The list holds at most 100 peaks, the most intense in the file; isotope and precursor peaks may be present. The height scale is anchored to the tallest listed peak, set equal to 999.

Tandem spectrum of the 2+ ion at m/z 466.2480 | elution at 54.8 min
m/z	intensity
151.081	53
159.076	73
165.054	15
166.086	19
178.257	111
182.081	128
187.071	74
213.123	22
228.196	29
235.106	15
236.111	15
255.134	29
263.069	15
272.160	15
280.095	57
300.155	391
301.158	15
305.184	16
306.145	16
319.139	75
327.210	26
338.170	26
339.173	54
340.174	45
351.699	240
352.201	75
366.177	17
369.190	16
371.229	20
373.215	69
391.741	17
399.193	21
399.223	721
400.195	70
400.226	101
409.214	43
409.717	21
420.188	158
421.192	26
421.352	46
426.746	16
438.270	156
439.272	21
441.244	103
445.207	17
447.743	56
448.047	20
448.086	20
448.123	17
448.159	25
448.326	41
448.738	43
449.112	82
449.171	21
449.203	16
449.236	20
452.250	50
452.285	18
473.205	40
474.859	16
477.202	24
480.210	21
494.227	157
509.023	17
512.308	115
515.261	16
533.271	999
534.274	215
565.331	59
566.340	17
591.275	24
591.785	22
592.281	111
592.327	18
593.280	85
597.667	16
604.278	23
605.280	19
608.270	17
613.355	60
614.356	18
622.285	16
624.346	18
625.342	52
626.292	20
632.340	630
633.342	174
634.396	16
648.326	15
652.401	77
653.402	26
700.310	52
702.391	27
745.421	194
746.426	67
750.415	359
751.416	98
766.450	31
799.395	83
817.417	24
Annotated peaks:
* 182.081 = y1
* 319.139 = y2
* 420.188 = y3
* 533.271 = y4
* 632.340 = y5
* 745.421 = y6
* 373.215 = y6(2+)
* 187.071 = b2
* 300.155 = b3
* 399.223 = b4
* 512.308 = b5
* 613.355 = b6
* 750.415 = b7
* 515.261 = y4-H2O
* 159.076 = a2
* 272.160 = a3
* 371.229 = a4
* 301.158 = b3 iso1
* 400.226 = b4 iso1
* 421.192 = y3 iso1
* 534.274 = y4 iso1
* 614.356 = b6 iso1
* 633.342 = y5 iso1
* 746.426 = y6 iso1
* 751.416 = b7 iso1
Proposed peptide: DALVITHY [99%]
Molecular formula: C43H66N10O13
Theoretical neutral mass: 930.4811 Da
Intensity explained: 61%
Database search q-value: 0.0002
Protein: Zinc finger protein ZPR1 (ZPR1, O75312)
Residues: 215-222
Organism: Homo sapiens
Precursor neutral mass: 930.481 Da
Residues whose order the peaks leave open: D1-A2

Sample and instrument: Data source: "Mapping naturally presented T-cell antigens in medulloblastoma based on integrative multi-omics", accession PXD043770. Sample species: Homo sapiens. The sample: material: brain tumor tissue; clinical group: medulloblastoma; extract: HLA class I immunoprecipitation (W6/32). No protease was used to prepare these peptides. Mass spectrometer Orbitrap Fusion Lumos, fragmentation CID.